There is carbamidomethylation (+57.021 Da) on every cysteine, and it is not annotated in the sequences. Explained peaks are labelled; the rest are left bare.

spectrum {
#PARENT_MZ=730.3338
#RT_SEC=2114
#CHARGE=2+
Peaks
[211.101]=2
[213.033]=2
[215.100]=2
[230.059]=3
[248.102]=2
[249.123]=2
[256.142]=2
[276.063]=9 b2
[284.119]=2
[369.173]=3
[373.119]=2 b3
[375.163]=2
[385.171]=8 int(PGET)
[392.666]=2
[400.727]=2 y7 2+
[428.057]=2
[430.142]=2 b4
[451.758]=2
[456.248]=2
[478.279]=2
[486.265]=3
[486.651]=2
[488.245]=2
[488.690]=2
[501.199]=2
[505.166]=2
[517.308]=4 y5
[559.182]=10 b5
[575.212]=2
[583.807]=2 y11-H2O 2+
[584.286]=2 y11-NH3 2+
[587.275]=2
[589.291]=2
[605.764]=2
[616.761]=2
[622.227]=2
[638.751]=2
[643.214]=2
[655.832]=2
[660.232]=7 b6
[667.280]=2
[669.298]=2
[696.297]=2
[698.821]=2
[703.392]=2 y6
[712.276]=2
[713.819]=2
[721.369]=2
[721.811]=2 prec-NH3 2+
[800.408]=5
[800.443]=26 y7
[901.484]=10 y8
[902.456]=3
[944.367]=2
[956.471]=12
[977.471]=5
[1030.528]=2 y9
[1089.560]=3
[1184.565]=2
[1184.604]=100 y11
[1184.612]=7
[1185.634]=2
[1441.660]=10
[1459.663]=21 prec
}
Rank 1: CDPGETPWGTALR (99%)
Chemical formula: C62H94N18O21S; Theoretical neutral mass: 1458.6562 Da; Share of listed intensity explained: 64%; Backbone bonds with an ion: 7 of 12; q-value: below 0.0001; Measured neutral mass: 1458.653 Da; Order not shown by the fragments: C1-D2, G9-R13

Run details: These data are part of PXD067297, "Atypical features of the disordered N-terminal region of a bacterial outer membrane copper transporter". Organism of origin: Caulobacter vibrioides NA1000. Sample details: strain: NA1000; medium: PYE. Proteins were cut into peptides with trypsin. Spectra were acquired on timsTOF Pro.